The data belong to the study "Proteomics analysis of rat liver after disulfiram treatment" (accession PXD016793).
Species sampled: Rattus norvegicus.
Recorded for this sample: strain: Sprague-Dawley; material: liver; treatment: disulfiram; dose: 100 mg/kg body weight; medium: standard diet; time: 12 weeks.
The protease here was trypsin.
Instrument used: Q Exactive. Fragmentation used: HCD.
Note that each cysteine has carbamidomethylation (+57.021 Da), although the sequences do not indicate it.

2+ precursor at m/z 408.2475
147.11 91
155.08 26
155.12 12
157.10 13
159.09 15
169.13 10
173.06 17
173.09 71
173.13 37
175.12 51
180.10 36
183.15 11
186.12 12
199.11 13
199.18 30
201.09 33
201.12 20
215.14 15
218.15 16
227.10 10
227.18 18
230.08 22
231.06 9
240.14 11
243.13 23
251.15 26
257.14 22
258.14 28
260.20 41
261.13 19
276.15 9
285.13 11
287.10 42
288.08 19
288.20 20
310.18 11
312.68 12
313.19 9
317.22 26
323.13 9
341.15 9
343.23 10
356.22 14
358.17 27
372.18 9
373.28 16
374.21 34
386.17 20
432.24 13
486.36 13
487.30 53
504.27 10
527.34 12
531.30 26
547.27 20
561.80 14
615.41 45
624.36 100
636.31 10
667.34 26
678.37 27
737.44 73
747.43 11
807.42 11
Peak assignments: 147.11 (y1 +K), 260.20 (y2 +L), 373.28 (y3 +L), 486.36 (y4 +L), 615.41 (y5 +E), 201.09 (b2 +AE), 173.09 (a2), 356.22 (internal ELL), 372.18 (internal EEL)
Peptide candidates:
1) AEELLLK | 0.95
Mods: none | Precursor mass error: +0.5 ppm | Intensity explained: 22% | Bonds covered: 5 of 6 | Residues the ladder does not order: A1-E2
Likely also present: VGDNVLHLAQR, 3+, precursor 407.90. Ions: 157.10 (b2), 175.12 (y1), 374.21 (y3), 386.17 (b4), 487.30 (y4), 624.36 (y5), 737.44 (y6)